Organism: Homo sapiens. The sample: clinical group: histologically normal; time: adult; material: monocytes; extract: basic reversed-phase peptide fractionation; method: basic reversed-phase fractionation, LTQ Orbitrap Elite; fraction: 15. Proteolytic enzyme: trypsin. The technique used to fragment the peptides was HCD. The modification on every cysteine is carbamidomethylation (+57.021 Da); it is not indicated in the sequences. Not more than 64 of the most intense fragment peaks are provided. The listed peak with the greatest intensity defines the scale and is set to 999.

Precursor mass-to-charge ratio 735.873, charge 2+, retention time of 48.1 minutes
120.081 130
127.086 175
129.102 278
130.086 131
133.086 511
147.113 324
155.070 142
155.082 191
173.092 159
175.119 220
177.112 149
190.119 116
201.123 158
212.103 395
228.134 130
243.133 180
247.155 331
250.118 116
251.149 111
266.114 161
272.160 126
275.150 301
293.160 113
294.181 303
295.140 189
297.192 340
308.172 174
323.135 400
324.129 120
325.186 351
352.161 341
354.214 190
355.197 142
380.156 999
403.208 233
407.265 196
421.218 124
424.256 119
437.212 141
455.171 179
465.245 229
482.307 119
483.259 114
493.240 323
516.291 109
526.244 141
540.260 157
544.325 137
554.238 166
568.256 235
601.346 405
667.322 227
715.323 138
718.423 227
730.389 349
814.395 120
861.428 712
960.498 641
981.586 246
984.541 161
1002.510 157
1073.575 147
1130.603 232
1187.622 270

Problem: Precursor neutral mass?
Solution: A neutral mass of 1469.731 Da follows from (m/z − 1.00728) × 2.

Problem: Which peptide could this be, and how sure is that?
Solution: {"EGPGGLVMEGHLFK": 0.99}

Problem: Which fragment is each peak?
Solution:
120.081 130 immonium F
127.086 175 ?
129.102 278 y1-H2O
130.086 131 y1-NH3
133.086 511 ?
147.113 324 y1
155.070 142 ?
155.082 191 ?
173.092 159 ?
175.119 220 ?
177.112 149 ?
190.119 116 ?
201.123 158 ?
212.103 395 internal GPG
228.134 130 internal GGL
243.133 180 ?
247.155 331 ?
250.118 116 ?
251.149 111 ?
266.114 161 b3-H2O
272.160 126 ?
275.150 301 ?
293.160 113 ?
294.181 303 y2
295.140 189 ?
297.192 340 ?
308.172 174 internal GHL
323.135 400 b4-H2O
324.129 120 internal EGH
325.186 351 internal PGGL
352.161 341 ?
354.214 190 ?
355.197 142 ?
380.156 999 b5-H2O
403.208 233 ?
407.265 196 y3
421.218 124 ?
424.256 119 internal PGGLV
437.212 141 internal EGHL
455.171 179 internal MEGH
465.245 229 ?
482.307 119 ?
483.259 114 ?
493.240 323 b6-H2O
516.291 109 ?
526.244 141 ?
540.260 157 ?
544.325 137 y4
554.238 166 ?
568.256 235 ?
601.346 405 y5
667.322 227 ?
715.323 138 ?
718.423 227 ?
730.389 349 y6
814.395 120 ?
861.428 712 y7
960.498 641 y8
981.586 246 ?
984.541 161 ?
1002.510 157 ?
1073.575 147 y9
1130.603 232 y10
1187.622 270 y11

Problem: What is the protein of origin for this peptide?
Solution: Arf-GAP with coiled-coil, ANK repeat and PH domain-containing protein 1 (ACAP1, Q15027), residues 261 to 274.

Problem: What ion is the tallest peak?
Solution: m/z 380.156 is due to b5-H2O, that is, the first 5 residues (EGPGG), charge 1+ after loss of water.